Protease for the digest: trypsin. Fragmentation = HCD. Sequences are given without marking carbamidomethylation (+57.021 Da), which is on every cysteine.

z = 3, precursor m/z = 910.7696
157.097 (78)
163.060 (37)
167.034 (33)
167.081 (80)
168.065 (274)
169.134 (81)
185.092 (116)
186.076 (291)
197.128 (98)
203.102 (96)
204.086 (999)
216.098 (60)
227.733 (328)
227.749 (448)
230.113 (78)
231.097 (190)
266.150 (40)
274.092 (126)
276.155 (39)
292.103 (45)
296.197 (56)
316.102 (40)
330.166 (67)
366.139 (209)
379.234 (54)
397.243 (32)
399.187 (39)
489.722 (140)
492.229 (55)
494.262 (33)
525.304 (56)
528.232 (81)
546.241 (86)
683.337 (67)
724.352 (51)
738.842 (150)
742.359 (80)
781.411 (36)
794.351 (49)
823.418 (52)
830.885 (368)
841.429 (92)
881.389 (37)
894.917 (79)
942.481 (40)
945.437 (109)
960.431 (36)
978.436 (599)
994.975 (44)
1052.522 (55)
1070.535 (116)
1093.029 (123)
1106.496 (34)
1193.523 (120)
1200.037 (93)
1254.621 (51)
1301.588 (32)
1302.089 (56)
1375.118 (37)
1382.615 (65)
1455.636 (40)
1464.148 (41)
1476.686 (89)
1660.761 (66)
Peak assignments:
276.155,y2+
203.102,y3++
492.229,y4+
794.351,y7+
881.389,y8+
978.436,y9+
489.722,y9++
1106.496,y10+
1193.523,y11+
1476.686,y14+
738.842,y14++
1660.761,y16+
830.885,y16++
894.917,y17++
945.437,y18++
994.975,y19++
1093.029,y21++
231.097,b2+
330.166,b3+
546.241,b5+
742.359,b7+
841.429,b8+
942.481,b9+
1070.535,b10+
1254.621,b12+
960.431,y9-H2O+
399.187,b4-H2O+
528.232,b5-H2O+
724.352,b7-H2O+
823.418,b8-H2O+
1052.522,b10-H2O+
157.097,internal PS-CO
167.081,internal PS-H2O
169.134,internal PV-CO
185.092,internal PS
197.128,internal PV
216.098,internal SQ
230.113,internal TQ
296.197,internal PVV
397.243,internal PVVT
525.304,internal PVVTQ
Best hit: TEVSEPVVTQPSPSVSQPSSSQSEEK - 99%
PTMs: none; Calculated mass: 2729.2879 Da; Precursor mass error: -0.4 ppm; Matched intensity: 54%; Bonds covered: 16 of 25; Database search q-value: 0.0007; Observed mass: 2729.287 Da; Order taken from the database: T1-E2, S4-E5, P6-V7, P11-S12, P13-V15, S20-Q22, E25-K26